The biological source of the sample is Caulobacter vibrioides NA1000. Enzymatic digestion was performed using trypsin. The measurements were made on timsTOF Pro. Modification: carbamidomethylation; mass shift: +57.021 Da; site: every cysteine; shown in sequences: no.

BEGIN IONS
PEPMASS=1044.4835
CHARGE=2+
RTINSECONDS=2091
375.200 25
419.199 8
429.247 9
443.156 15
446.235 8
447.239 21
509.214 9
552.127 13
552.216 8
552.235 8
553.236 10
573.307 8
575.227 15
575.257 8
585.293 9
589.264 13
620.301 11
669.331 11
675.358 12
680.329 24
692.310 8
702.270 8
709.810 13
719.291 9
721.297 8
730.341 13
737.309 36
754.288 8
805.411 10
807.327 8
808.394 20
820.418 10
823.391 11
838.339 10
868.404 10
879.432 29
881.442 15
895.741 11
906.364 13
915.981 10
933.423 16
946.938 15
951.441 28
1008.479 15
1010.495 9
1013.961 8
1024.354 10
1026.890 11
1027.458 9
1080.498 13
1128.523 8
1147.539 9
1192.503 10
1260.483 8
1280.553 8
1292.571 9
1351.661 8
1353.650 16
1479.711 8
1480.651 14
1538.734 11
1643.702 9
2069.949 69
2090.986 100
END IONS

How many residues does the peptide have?
Residues: 19.

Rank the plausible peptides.
YTDTAGQTLEEAQAYAAER (prob. 0.99)

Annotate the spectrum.
737.309: b(7)+, 879.432: y(8)+, 951.441: b(9)+, 375.200: y(3)+, 680.329: y(6)+, 808.394: y(7)+, 933.423: b(9)-H2O+, 1008.479: y(9)+, 1080.498: b(10)+, 1192.503: b(11)-NH3+, 719.291: b(7)-H2O+, 1280.553: b(12)+, 446.235: y(4)+, 1351.661: y(12)+, 1479.711: y(13)+, 552.235: b(5)+

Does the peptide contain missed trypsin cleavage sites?
Missed cleavages: none.

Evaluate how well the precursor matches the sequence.
Referenced to the computed m/z of 1044.4794, the error is +3.9 ppm.

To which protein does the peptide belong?
DUF883 domain-containing protein (CCNA_03674, A0A0H3CC69), residues 65 to 83.

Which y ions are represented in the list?
y3, y4, y6, y7, y8, y9, y12 and y13.